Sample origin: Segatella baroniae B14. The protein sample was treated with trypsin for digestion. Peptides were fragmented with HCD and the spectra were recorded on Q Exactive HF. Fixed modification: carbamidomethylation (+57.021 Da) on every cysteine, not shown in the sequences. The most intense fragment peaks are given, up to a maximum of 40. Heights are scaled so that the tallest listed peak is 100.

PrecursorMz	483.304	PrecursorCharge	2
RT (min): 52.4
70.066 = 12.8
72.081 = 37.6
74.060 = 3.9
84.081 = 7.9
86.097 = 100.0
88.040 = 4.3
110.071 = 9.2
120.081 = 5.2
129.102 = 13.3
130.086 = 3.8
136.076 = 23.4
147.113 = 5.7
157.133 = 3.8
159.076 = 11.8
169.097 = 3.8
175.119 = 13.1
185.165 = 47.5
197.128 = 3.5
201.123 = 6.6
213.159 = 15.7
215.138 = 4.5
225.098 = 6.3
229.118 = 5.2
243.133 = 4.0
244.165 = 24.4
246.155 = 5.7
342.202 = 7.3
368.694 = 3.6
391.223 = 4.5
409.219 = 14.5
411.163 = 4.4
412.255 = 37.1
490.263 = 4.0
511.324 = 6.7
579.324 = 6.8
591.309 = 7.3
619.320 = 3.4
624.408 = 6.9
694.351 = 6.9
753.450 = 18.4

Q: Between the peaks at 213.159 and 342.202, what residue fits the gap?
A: For a gap of 129.043, the match is glutamate (E), with residue mass 129.043.

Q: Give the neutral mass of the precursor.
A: Computed: 964.593 Da. Method: (m/z − 1.00728) × 2.

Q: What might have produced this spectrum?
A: IVEIVPAPK (0.99)

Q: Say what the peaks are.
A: 70.07 [P immonium] | 72.08 [V immonium] | 84.08 [K-NH3 immonium] | 86.10 [L/I immonium] | 129.10 [y1-H2O] | 130.09 [y1-NH3] | 147.11 [y1] | 169.10 [internal-PA] | 185.17 [a2] | 197.13 [internal-VP] | 201.12 [internal-VE-CO] | 213.16 [b2] | 215.14 [internal-EI-CO] | 229.12 [internal-VE] | 243.13 [internal-EI] | 244.17 [y2] | 342.20 [b3] | 412.26 [y4] | 511.32 [y5] | 624.41 [y6] | 753.45 [y7]

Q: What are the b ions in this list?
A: b2 and b3.

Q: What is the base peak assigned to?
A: The signal at m/z 86.097 is annotated L/I immonium: the immonium ion of leucine or isoleucine.